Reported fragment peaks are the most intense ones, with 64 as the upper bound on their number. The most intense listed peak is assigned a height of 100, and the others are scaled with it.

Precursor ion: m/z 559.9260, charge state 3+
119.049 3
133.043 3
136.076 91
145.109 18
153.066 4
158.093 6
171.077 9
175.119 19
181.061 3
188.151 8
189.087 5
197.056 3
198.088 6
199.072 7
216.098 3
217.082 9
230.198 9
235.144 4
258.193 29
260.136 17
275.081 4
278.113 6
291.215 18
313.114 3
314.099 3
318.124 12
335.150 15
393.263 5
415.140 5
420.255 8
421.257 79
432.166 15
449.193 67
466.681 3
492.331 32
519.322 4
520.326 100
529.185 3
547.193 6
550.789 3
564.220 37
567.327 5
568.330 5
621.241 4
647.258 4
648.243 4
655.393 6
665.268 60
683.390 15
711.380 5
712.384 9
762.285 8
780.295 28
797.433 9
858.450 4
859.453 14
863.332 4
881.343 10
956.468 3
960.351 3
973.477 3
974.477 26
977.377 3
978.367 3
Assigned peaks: 520.326: b3, 136.076: Y immonium, 421.257: b2, 449.193: y3, 665.268: y5, 564.220: y4, 492.331: a3, 258.193: b1, 780.295: y6, 175.119: y1, 145.109: cleaved tag, 683.390: b4, 432.166: y3-NH3, 335.150: y2, 318.124: y2-NH3, 881.343: y7, 797.433: b5, 230.198: a1, 217.082: int TD, 762.285: y6-H2O, 199.072: int TD-H2O, 158.093: y1-NH3, 547.193: y4-NH3, 655.393: a4, 198.088: int NT-H2O, 278.113: int YN, 189.087: int TD-CO, 393.263: a2, 863.332: y7-H2O, 275.081: int NC(cam), 647.258: y5-H2O, 648.243: y5-NH3, 978.367: y8-NH3, 216.098: int NT, 977.377: y8-H2O, 133.043: C(cam) immonium
Candidates:
#1 (itraq4)-LYVYNTDTDNC(cam)R, near certain
Modified residues: an iTRAQ 4-plex tag on the N-terminus and carbamidomethylation on C11 | Formula: C68[13C]3H108N19[15N]O25S | Monoisotopic mass: 1676.7586 Da | Precursor mass error: -1.5 ppm | Bond coverage: 11 of 11 | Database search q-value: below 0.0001 | Source protein: Golgi reassembly-stacking protein 2 (Gorasp2, Q99JX3) | Protein positions: 163-174 | Precursor neutral mass: 1676.756 Da

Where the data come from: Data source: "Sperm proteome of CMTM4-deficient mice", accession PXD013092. Sample species: Mus musculus. Sample conditions: material: sperm; itraq mix: Cmtm4 knockout and wild type. Proteins were subjected to digestion with trypsin. Source instrument: Q Exactive.